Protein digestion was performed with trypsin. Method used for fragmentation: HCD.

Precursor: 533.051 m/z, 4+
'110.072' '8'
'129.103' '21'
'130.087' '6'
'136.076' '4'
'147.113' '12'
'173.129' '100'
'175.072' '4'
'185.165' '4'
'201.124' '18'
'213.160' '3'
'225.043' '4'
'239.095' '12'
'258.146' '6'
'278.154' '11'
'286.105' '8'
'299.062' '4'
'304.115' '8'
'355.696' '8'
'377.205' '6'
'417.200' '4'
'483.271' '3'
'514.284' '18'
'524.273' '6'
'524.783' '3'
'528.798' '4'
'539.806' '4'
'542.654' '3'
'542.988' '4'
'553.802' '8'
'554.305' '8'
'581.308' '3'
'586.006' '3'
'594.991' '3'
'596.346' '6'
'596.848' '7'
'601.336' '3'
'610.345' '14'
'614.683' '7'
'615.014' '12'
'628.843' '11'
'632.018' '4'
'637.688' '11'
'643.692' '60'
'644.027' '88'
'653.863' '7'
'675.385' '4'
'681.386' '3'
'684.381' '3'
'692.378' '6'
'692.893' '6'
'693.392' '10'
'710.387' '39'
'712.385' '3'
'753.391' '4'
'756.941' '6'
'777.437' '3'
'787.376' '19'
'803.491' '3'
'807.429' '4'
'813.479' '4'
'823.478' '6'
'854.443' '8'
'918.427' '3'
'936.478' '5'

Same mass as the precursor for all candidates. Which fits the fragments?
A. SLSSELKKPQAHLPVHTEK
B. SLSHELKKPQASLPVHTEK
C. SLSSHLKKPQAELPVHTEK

Answer: A
b and y ions matched to peaks: 15 for A, 11 for B and 10 for C.

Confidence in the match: 99%
Peak assignments: 147.11: y1; 377.21: y3; 710.39: y6; 355.70: y6++; 823.48: y7; 628.84: y11++; 692.89: y12++; 756.94: y13++; 813.48: y14++; 542.65: y14+++; 614.68: y16+++; 643.69: y17+++; 681.39: y18+++; 201.12: b2; 653.86: b12++; 129.10: y1-H2O; 130.09: y1-NH3; 258.15: y2-H2O; 692.38: y6-H2O; 684.38: y12-NH3++; 173.13: a2; 528.80: precursor-NH3++++; 175.07: int(SS); 286.11: int(SSE-H2O); 304.12: int(SSE); 417.20: int(LSSE); 110.07: immonium H; 542.99: y14+++ 13C; 615.01: y16+++ 13C; 644.03: y17+++ 13C; 693.39: y12++ 13C